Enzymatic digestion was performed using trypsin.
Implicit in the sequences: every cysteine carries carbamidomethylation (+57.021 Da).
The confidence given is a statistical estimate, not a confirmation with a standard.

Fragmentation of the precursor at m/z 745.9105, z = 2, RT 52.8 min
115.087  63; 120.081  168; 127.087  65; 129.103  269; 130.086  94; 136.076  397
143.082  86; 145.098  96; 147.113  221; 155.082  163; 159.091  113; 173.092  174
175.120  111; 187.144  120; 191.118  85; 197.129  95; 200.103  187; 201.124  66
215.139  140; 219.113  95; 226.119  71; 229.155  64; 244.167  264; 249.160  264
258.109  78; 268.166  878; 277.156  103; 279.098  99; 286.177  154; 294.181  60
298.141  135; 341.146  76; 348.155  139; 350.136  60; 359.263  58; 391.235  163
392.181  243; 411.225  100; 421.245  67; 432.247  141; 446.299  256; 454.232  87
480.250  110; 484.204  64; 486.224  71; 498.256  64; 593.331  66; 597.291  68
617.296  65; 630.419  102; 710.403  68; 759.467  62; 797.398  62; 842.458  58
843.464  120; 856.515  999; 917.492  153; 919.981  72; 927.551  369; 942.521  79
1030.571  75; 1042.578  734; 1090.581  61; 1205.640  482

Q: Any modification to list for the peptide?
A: No, none to report.

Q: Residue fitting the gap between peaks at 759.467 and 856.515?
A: The gap is 97.048, which matches proline (P), residue mass 97.053.

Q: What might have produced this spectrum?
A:
#1 ATLYDAPEAISLVK (high, 99%)

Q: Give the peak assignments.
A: y1-H2O (129.10); y1-NH3 (130.09); Y immonium (136.08); a2 (145.10); y1 (147.11); b2-H2O (155.08); b2 (173.09); TL-CO internal (187.14); TL-H2O internal (197.13); IS internal (201.12); TL internal (215.14); y2-NH3 (229.16); LY-CO internal (249.16); b3-H2O (268.17); LY internal (277.16); YD internal (279.10); b3 (286.18); APE internal (298.14); YDA internal (350.14); y3 (359.26); LYD internal (392.18); PEAI internal (411.23); y4 (446.30); PEAIS internal (498.26); b6-H2O (617.30); y6 (630.42); y7 (759.47); y8 (856.52); y9 (927.55); y10 (1042.58); y11 (1205.64)

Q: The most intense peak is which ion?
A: Peak m/z 856.515 -> y8: the last 8 residues (PEAISLVK), charge 1+.

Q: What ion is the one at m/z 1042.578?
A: m/z 1042.578 is due to y10, that is, the last 10 residues (DAPEAISLVK), charge 1+.

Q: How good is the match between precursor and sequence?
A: Error +2.4 ppm vs. calculated m/z 745.9087.

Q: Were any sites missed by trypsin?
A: No missed sites.